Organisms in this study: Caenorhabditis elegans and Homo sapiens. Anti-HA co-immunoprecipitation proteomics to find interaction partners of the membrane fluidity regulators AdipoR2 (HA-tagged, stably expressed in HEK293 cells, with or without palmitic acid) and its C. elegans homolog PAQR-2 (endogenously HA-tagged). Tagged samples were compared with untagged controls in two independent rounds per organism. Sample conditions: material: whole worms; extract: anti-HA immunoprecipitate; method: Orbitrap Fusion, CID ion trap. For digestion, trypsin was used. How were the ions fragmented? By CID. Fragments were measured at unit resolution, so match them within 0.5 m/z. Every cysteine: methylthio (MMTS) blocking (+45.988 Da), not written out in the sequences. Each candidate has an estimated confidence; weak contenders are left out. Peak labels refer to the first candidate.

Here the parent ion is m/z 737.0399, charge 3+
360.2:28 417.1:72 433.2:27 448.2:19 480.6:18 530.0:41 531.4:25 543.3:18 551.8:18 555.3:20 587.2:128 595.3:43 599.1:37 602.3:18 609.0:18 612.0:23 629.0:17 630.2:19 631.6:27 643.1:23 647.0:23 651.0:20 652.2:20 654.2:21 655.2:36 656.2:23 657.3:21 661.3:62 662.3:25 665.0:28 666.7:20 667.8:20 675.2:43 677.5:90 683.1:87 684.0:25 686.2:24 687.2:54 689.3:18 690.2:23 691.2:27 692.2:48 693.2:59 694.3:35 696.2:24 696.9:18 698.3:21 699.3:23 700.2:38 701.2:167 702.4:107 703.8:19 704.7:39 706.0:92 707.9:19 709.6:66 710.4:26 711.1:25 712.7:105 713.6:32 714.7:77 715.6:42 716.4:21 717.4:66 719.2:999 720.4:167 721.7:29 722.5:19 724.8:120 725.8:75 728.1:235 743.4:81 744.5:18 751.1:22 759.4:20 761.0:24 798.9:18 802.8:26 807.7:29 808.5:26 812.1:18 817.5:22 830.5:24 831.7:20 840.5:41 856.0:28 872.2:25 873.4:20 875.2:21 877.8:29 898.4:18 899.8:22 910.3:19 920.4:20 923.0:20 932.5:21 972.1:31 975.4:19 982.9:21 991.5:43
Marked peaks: y4 360.2 | y5 +G 417.1 | y7 +GI 587.2 | y9 +GV 743.4 | b5 595.3 | b6 +P 692.2 | b12 2+ 677.5 | b13-H2O 2+ 724.8 | y9 13C 744.5
Leading candidate: FGDFKPGQTM[+15.9949]LDIGVGIGGGAR
Posterior probability: 0.99
PTMs: oxidation on M10; Formula: C97H153N27O30S; Theoretical neutral mass: 2208.0997 Da; Precursor error: -0.8 ppm; Measured neutral mass: 2208.098 Da; Order not fixed by the main ion series: F1-K5, G7-D12, G14-V15, G16-I17, G19-R22